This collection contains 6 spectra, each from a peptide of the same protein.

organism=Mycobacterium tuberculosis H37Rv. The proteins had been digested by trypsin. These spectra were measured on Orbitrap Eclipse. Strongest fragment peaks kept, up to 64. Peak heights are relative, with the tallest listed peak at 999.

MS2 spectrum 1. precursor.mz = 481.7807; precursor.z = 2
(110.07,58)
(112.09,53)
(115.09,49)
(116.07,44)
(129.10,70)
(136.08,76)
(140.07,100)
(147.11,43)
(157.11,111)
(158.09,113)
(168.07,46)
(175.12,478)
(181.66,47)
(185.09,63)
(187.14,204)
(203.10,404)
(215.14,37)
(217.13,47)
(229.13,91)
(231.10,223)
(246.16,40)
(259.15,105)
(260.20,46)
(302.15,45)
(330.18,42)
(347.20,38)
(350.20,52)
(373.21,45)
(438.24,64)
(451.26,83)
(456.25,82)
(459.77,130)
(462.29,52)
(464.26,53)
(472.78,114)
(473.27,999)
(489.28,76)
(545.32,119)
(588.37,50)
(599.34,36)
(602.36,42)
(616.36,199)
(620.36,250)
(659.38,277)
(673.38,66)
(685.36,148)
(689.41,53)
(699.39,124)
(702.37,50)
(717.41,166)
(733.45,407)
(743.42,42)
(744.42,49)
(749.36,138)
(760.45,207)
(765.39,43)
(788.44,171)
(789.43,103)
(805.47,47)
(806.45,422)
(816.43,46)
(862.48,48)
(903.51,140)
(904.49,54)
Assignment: RFGLAATAR (confident)
Ion assignments: 112.09 imm(R-NH3) | 157.11 y1-H2O+ | 158.09 y1-NH3+ | 175.12 y1+ | 229.13 y2-NH3+ | 246.16 y2+ | 330.18 y3-NH3+ | 347.20 y3+ | 350.20 b7-H2O++ | 472.78 p-H2O++ | 473.27 p-NH3++ | 489.28 y5+ | 545.32 b5+ | 588.37 a6+ | 602.36 y6+ | 616.36 b6+ | 659.38 y7+ | 689.41 a7+ | 699.39 b7-H2O+ | 717.41 b7+ | 760.45 a8+ | 788.44 b8+ | 806.45 y8+
Probable co-eluting peptide: TELGTTTIK (2+), giving 147.11 y1+ | 231.10 b2+ | 260.20 y2+ | 462.29 y4+ | 620.36 y6+ | 733.45 y7+ | 862.48 y8+

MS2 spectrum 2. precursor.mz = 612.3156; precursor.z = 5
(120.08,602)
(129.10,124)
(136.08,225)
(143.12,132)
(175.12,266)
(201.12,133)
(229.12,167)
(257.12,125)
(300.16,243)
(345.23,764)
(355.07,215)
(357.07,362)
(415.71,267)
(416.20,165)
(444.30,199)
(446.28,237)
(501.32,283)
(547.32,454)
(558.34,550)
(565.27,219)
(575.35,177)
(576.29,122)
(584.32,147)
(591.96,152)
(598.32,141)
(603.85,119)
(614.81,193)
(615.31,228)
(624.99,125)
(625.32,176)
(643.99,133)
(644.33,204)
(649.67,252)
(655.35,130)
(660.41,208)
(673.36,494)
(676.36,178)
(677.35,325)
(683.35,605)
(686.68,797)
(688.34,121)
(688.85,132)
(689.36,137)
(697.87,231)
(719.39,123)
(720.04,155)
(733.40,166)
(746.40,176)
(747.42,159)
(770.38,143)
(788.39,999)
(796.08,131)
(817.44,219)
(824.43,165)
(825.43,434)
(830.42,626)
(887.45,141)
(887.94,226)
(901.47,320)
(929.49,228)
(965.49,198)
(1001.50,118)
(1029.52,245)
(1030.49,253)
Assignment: DRGSPVAFVVEGVHAHDVGQVLDDGGVAVR (confident)
Ion assignments: 120.08 imm(F) | 175.12 y1+ | 201.12 VE-CO internal | 229.12 VE internal | 257.12 b5++ | 345.23 y3+ | 415.71 b8++ | 444.30 y4+ | 501.32 y5+ | 558.34 y6+ | 584.32 y12-H2O++ | 591.96 b17+++ | 624.99 b18+++ | 625.32 b18+++ isotope | 643.99 b19+++ | 644.33 b19+++ isotope | 655.35 y7-H2O+ | 673.36 y7+ | 677.35 y20+++ | 683.35 b7+ | 686.68 b20+++ | 770.38 y8-H2O+ | 788.39 y8+ | 830.42 b8+ | 887.45 b17++ | 887.94 b17++ isotope | 901.47 y9+ | 929.49 b9+ | 965.49 b19++ | 1029.52 b20++

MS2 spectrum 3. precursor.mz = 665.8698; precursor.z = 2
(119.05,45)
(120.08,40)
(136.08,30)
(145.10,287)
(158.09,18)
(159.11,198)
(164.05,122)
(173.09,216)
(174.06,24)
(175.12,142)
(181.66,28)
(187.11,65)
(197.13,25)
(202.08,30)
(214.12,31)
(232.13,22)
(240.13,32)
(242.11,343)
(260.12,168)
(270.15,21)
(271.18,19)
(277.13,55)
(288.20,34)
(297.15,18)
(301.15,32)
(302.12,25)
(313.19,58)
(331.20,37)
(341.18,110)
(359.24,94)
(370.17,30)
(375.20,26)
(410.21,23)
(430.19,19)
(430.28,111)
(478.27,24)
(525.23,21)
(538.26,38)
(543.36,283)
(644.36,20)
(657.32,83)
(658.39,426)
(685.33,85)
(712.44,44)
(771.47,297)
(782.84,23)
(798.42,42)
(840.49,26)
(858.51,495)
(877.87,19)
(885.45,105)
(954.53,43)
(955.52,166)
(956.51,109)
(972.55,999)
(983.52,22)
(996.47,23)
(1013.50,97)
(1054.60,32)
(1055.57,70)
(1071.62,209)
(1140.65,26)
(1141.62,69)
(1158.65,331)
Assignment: TASVNSLDLAAIR (confident)
Ion assignments: 145.10 a2+ | 158.09 y1-NH3+ | 159.11 SV-CO internal | 173.09 b2+ | 175.12 y1+ | 187.11 SV internal | 202.08 NS internal | 214.12 VN internal | 232.13 a3+ | 242.11 b3-H2O+ | 260.12 b3+ | 271.18 y2-NH3+ | 288.20 y2+ | 301.15 SVN internal | 341.18 b4-H2O+ | 359.24 y3+ | 430.28 y4+ | 478.27 y9-NH3++ | 543.36 y5+ | 658.39 y6+ | 771.47 y7+ | 840.49 y8-H2O+ | 858.51 y8+ | 954.53 y9-H2O+ | 955.52 y9-NH3+ | 972.55 y9+ | 1054.60 y10-NH3+ | 1071.62 y10+ | 1141.62 y11-NH3+ | 1158.65 y11+

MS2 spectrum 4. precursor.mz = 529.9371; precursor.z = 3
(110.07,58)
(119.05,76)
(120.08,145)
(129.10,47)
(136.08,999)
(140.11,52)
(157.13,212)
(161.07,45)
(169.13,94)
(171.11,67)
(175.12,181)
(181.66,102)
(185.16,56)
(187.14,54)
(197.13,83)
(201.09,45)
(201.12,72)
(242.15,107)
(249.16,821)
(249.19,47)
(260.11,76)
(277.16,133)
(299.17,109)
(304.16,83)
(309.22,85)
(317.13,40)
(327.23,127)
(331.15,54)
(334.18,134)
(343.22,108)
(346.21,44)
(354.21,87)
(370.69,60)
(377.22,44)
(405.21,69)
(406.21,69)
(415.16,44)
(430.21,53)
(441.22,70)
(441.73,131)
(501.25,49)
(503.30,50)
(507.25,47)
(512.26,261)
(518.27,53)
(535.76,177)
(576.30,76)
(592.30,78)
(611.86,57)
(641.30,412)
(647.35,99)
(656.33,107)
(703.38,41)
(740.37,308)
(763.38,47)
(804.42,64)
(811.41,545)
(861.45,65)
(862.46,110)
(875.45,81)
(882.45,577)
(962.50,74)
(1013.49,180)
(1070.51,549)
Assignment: YLGAIGMAAVEAHER (confident)
Ion assignments: 110.07 imm(H) | 136.08 imm(Y) | 171.11 LG internal | 175.12 y1+ | 201.09 EA internal | 242.15 LGA internal | 249.16 a2+ | 260.11 GMA internal | 277.16 b2+ | 299.17 GAIG internal | 304.16 y2+ | 331.15 GMAA internal | 334.18 b3+ | 370.69 y6++ | 377.22 a4+ | 405.21 b4+ | 406.21 y7++ | 441.22 y3+ | 441.73 y8++ | 507.25 y9++ | 512.26 y4+ | 535.76 y10++ | 592.30 y11++ | 641.30 y5+ | 656.33 y13++ | 740.37 y6+ | 811.41 y7+ | 882.45 y8+ | 1013.49 y9+ | 1070.51 y10+

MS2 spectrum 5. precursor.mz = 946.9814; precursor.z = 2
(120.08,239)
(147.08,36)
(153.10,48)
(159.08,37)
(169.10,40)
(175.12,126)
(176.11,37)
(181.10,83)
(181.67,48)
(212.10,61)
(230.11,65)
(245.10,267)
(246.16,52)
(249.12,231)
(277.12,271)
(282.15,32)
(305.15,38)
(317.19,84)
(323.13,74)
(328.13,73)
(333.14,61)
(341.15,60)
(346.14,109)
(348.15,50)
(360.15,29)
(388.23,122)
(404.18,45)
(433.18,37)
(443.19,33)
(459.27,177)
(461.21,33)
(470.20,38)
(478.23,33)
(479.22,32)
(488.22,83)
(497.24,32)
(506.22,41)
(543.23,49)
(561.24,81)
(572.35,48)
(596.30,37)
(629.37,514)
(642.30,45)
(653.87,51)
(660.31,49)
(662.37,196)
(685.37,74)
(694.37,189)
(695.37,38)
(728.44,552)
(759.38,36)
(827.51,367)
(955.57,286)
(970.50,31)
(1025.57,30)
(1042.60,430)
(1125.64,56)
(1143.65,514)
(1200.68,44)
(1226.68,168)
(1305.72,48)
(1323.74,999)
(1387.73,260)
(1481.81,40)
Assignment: FEAGTPM[Oxidation]TSQVVGLAAAAR (confident)
Ion assignments: 120.08 imm(F) | 159.08 GT internal | 175.12 y1+ | 212.10 AGT-H2O internal | 230.11 AGT internal | 245.10 PM[Oxidation] internal | 246.16 y2+ | 249.12 a2+ | 277.12 b2+ | 317.19 y3+ | 328.13 TPM[Oxidation]-H2O internal | 346.14 TPM[Oxidation] internal | 348.15 b3+ | 388.23 y4+ | 459.27 y5+ | 478.23 a5+ | 488.22 b5-H2O+ | 506.22 b5+ | 572.35 y6+ | 629.37 y7+ | 660.31 PM[Oxidation]TSQV internal | 662.37 y14-CH4SO++ | 694.37 y14++ | 728.44 y8+ | 827.51 y9+ | 955.57 y10+ | 1025.57 y11-NH3+ | 1042.60 y11+ | 1125.64 y12-H2O+ | 1143.65 y12+ | 1226.68 y13-CH4SO+ | 1323.74 y14-CH4SO+ | 1387.73 y14+ | 1481.81 y16-CH4SO+

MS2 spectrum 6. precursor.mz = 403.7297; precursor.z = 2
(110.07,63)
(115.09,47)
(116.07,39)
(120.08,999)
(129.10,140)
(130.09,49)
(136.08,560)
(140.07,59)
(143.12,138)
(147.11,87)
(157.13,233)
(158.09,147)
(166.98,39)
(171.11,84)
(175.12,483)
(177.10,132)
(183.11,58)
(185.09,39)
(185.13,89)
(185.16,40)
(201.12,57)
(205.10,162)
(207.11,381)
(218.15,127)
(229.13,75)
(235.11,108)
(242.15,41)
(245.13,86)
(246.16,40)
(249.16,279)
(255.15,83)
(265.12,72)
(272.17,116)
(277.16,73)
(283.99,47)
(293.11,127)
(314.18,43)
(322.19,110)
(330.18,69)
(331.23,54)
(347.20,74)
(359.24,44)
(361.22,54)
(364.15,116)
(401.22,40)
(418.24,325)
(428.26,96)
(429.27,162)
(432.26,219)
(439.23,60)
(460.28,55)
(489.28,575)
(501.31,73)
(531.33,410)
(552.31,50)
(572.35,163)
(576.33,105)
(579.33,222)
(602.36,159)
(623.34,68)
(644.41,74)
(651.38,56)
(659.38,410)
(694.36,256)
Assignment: FGLAATAR (confident)
Ion assignments: 120.08 imm(F) | 158.09 y1-NH3+ | 175.12 y1+ | 177.10 a2+ | 205.10 b2+ | 229.13 y2-NH3+ | 242.15 GLA internal | 246.16 y2+ | 330.18 y3-NH3+ | 347.20 y3+ | 401.22 y4-NH3+ | 418.24 y4+ | 489.28 y5+ | 602.36 y6+ | 659.38 y7+

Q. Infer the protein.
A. Probable cysteine desulfurase (csd, P9WQ69).

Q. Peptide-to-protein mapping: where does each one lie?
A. TASVNSLDLAAIR (2-14), FEAGTPMTSQVVGLAAAAR (280-298), YLGAIGMAAVEAHER (299-313), DRGSPVAFVVEGVHAHDVGQVLDDGGVAVR (339-368), RFGLAATAR (380-388), FGLAATAR (381-388).

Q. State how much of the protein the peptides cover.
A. 86 of the 417 residues, or 21%.